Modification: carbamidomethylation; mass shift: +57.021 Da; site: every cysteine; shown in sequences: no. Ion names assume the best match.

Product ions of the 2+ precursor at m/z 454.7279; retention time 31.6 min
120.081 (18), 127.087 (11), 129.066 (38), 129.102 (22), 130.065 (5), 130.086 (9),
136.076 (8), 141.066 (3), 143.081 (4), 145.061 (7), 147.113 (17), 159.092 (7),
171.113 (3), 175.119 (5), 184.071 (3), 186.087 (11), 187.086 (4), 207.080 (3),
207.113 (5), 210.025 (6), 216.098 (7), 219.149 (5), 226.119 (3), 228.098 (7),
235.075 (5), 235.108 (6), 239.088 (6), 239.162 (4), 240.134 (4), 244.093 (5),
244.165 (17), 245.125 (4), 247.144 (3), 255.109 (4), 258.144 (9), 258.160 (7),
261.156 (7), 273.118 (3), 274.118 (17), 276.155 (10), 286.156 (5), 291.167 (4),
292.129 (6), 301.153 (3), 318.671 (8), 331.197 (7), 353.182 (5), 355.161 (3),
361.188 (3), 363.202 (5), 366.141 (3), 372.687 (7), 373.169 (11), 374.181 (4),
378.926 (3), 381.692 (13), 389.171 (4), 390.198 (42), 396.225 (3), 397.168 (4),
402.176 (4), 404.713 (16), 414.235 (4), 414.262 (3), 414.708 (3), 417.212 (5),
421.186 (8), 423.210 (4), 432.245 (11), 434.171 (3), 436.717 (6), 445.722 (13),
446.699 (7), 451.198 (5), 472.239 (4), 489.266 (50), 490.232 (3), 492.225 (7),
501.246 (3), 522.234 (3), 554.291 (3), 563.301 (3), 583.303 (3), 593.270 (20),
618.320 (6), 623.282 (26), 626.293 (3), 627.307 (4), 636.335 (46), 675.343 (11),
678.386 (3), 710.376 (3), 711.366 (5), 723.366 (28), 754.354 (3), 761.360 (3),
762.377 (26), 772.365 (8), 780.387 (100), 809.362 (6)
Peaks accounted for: 147.113 (y(1)) | 276.155 (y(2)) | 390.198 (y(3)) | 489.266 (y(4)) | 636.335 (y(5)) | 318.671 (y(5)^2+) | 723.366 (y(6)) | 780.387 (y(7)) | 129.066 (b(2)) | 186.087 (b(3)) | 273.118 (b(4)) | 129.102 (y(1)-18) | 130.086 (y(1)-17) | 258.144 (y(2)-18) | 373.169 (y(3)-17) | 472.239 (y(4)-17) | 618.320 (y(5)-18) | 353.182 (y(6)-18^2+) | 762.377 (y(7)-18) | 381.692 (y(7)-18^2+) | 417.212 (y(8)-18^2+) | 255.109 (b(4)-18) | 402.176 (b(5)-18) | 501.246 (b(6)-18) | 245.125 (a(4)) | 445.722 (p-18^2+) | 145.061 (GS internal) | 207.113 (SF-28 internal) | 216.098 (AGS internal) | 219.149 (FV-28 internal) | 235.108 (SF internal) | 244.093 (NE internal) | 247.144 (FV internal) | 274.118 (GSF-18 internal) | 292.129 (GSF internal) | 361.188 (FVN internal) | 490.232 (FVNE internal) | 120.081 (Imm-F)
Best candidate: GAGSFVNEK (99%)
Formula: C39H61N11O14
Mass error: +1.4 ppm
Intensity explained: 61%
Neutral mass: 907.441 Da
Order taken from the database: G1-A2

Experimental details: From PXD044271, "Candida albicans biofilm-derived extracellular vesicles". The sample was sourced from Candida albicans. Biofilm EVs (20 µg protein) lysed in SDS with sonication, TCA precipitated, SP3 bead cleanup, DTT/IAA, Trypsin/Lys-C digestion; nanoLC (PepMap C18) coupled to Q Exactive, data-dependent MS/MS, Mascot search against Swiss-Prot Fungi. Conditions of this sample: strain: SC5314; material: biofilm-derived extracellular vesicles; medium: RPMI 1640 with HEPES; time: 48 h biofilm growth. For digestion, trypsin was used. MS/MS acquired on Q Exactive HF.